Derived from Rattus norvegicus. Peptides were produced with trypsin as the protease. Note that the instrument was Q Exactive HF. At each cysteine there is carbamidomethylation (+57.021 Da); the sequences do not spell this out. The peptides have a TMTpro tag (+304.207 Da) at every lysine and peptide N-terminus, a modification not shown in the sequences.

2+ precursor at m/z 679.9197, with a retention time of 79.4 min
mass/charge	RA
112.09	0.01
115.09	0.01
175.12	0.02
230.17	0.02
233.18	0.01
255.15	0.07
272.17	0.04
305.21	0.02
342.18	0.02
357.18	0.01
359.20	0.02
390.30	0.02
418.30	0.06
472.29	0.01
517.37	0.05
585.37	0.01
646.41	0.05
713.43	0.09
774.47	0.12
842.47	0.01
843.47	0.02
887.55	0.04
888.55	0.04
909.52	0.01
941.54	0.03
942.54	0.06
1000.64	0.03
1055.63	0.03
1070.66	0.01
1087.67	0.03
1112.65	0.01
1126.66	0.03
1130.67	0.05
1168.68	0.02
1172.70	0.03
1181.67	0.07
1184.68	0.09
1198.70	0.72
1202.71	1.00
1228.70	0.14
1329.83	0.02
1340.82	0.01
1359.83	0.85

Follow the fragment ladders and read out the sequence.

Precursor m/z = 679.9197, charge = 2+, neutral mass = 1357.825 Da.

y series, C-terminal end first, starting from the mass of water plus a proton (19.018):
y1 175.12: +156.10 = R
y2 272.17: +97.05 = P
y3 359.20: +87.03 = S
y4 472.29: +113.09 = L/I
y5 585.37: +113.08 = L/I
y6 713.43: +128.06 = Q
y7 842.47: +129.04 = E
y8 941.54: +99.07 = V
End of the y ladder to MH+: 417.29 = L/I with the terminal +304.21

Reading from the N-terminal end, the b series starts at a proton (1.007):
b1 418.30: +417.29 = L/I with the terminal +304.21
b2 517.37: +99.07 = V
b3 646.41: +129.04 = E
b4 774.47: +128.06 = Q
b5 887.55: +113.08 = L/I
b6 1000.64: +113.09 = L/I
b7 1087.67: +87.03 = S
Step from the final b ion to the whole peptide (MH+ - H2O): 253.15 = possibly P + R

The matching sequence is LVEQLLSPR, which has a calculated mass of 1357.825 Da. The ladders do not distinguish L from I.

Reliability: 99%
Peak identities: 175.12 is y1 | 272.17 is y2 | 359.20 is y3 | 472.29 is y4 | 585.37 is y5 | 713.43 is y6 | 842.47 is y7 | 941.54 is y8 | 418.30 is b1 | 517.37 is b2 | 646.41 is b3 | 774.47 is b4 | 887.55 is b5 | 1000.64 is b6 | 1087.67 is b7 | 255.15 is y2-NH3 | 342.18 is y3-NH3 | 390.30 is a1 | 112.09 is imm. R-NH3 | 305.21 is tag ion